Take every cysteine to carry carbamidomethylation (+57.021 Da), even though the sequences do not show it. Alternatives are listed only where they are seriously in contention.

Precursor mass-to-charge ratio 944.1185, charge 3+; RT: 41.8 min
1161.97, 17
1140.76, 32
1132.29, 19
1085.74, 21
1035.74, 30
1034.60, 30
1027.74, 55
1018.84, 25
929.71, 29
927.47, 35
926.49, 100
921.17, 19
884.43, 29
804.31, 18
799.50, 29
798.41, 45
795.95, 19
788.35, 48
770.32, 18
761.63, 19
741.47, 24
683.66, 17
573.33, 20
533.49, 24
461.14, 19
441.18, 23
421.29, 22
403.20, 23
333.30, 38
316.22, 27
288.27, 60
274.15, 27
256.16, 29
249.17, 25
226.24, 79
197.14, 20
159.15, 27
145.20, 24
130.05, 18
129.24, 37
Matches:
1) TATFMPKPVFNDN(+0.98)GSGMHVHQSLWK (fairly confident)
Elemental formula: C127H188N34O36S2
Theoretical neutral mass: 2829.3367 Da
Mass error: -1.1 ppm
Matched intensity: 46%
Bonds covered: 11 of 24
Peak annotations:
333.30	y2
533.49	y4
798.41	y6
1034.60	y8
741.47	y13^2
929.71	y16^2
1027.74	y18^2
804.31	y21^3
274.15	b3
421.29	b4
761.63	b14^2
1085.74	b20^2
129.24	y1-H2O
316.22	y2-NH3
256.16	b3-H2O
403.20	b4-H2O
145.20	a2
795.95	b15-H2O^2 or b22^3
159.15	immonium W
799.50	y6 isotope

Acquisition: Enzyme used for proteolysis: trypsin. Note that the data were acquired on Orbitrap Fusion with HCD fragmentation. Expect fragment mass errors of up to 0.5 m/z.